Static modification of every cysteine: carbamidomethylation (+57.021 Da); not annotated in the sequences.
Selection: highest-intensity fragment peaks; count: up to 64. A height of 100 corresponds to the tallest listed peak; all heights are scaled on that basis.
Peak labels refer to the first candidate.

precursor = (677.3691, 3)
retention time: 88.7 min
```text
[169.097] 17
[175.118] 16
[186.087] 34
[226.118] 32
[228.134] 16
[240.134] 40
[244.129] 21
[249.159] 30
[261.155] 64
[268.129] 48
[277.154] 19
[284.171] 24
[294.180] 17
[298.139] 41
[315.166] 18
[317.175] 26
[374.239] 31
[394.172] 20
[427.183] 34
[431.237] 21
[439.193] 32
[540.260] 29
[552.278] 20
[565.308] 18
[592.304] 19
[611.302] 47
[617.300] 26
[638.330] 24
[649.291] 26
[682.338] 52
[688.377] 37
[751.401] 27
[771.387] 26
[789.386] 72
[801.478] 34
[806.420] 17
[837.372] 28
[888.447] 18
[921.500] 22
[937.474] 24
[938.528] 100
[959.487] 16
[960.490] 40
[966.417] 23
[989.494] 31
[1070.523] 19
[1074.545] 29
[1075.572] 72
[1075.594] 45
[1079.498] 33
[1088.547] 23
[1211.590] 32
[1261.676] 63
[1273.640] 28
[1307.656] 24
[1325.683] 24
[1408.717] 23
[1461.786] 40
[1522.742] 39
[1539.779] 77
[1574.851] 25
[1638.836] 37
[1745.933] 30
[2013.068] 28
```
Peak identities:
* 186.087 = b2+
* 228.134 = NL internal
* 244.129 = y2-NH3+
* 261.155 = y2+
* 268.129 = b3-NH3+
* 294.180 = y5++
* 315.166 = NLS internal
* 374.239 = y3+
* 439.193 = b5-NH3+
* 552.278 = b6-NH3+
* 638.330 = b7-H2O+
* 751.401 = b8-H2O+
* 801.478 = y7+
* 921.500 = y8-NH3+
* 937.474 = b9-H2O+
* 938.528 = y8+
* 1074.545 = b10-H2O+
* 1075.594 = y9+
* 1211.590 = b11-H2O+
* 1261.676 = y10+
* 1325.683 = b12-NH3+
* 1461.786 = y12+
* 1539.779 = b14-H2O+
* 1574.851 = y13+
* 1638.836 = b15-H2O+
* 1745.933 = y15+
Rank 1: QGVGNLSIWHHLTNVLNK
Match confidence: 0.99
Mods: none; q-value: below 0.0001; Source protein: Uncharacterized protein (g.19952, A0A1B6GMB1); Location: 140-157; Residues whose order the peaks leave open: Q1-G2, G4-N5, S7-I8, L12-T13, N14-V15, N17-K18

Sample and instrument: Digestion of the proteins employed trypsin. The mass spectrometer was Orbitrap Fusion Lumos.